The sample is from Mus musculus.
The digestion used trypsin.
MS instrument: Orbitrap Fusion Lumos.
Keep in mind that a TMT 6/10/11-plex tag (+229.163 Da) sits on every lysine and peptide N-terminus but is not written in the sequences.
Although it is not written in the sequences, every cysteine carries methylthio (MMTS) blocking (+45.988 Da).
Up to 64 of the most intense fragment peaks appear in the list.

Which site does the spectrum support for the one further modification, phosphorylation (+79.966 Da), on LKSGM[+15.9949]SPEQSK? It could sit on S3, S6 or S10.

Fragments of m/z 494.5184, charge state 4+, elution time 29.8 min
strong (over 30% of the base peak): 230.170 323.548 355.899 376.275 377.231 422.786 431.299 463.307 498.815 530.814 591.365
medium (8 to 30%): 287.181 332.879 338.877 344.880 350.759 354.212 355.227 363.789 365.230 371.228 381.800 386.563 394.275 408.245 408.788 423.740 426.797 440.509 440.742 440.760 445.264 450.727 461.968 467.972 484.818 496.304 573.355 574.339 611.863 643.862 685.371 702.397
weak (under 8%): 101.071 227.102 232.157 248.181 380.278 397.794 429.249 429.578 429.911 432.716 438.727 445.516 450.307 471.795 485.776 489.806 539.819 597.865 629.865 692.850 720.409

The modification is assigned to S6: LKSGM[+15.9949]S[+79.9663]PEQSK. Checked against b3²⁺ at 394.275, b4²⁺ at 422.786 and b5²⁺ at 496.304: S6 fits, no fit for S3. S6 accounts for y2²⁺ at 232.157, y2 at 463.307 and y3 at 591.365, which S10 cannot do.

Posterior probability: 99%
Peak assignments:
y2 463.307
b4²⁺ 422.786
b6-H3PO4²⁺ 530.814
y3 591.365
y1 376.275
intact tag 230.170
y3-NH3 574.339
y4-H2O 702.397
y3-H2O²⁺ 287.181
b8-H3PO4²⁺ 643.862
b2²⁺ 350.759
b3²⁺ 394.275
b5²⁺ 496.304
y3-H2O 573.355
y2²⁺ 232.157
y4 720.409
imm Q 101.071
b8²⁺ 692.850